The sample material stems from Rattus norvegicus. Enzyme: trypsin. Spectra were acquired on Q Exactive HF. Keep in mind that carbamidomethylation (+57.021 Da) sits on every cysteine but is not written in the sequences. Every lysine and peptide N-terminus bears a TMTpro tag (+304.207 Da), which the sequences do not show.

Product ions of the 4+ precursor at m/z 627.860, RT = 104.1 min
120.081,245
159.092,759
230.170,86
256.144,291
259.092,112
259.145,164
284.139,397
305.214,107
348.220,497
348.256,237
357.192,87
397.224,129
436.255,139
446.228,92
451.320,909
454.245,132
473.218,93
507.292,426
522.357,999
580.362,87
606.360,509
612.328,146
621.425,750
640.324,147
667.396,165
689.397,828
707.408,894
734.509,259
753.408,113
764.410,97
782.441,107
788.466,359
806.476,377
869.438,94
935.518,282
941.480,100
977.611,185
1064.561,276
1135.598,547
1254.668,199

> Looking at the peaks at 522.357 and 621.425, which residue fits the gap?
The spacing of 99.068 matches valine (V), whose residue mass is 99.068.

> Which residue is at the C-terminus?
Lysine (K).

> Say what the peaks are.
522.357  y2+
451.320  y1+
707.408  b4+
689.397  b4-H2O+
159.092  W immonium
621.425  y3+
1135.598  b8+
606.360  b3+
507.292  b2+
284.139  int(PW)
806.476  b5+
788.466  b5-H2O+
256.144  int(PW-CO)
935.518  b6+
1064.561  b7+
734.509  y4+
977.611  y6+
640.324  int(PWLGW)
436.255  b1+
454.245  int(PWLG)
397.224  int(PWL)
753.408  int(PWLGWI)
259.092  int(EE)
305.214  intact tag
357.192  int(WLG)

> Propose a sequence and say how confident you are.
1. MAVTVEEAPWLGWIVAK 99%

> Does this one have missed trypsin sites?
No.

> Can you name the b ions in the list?
b1, b2, b3, b4, b5, b6, b7 and b8.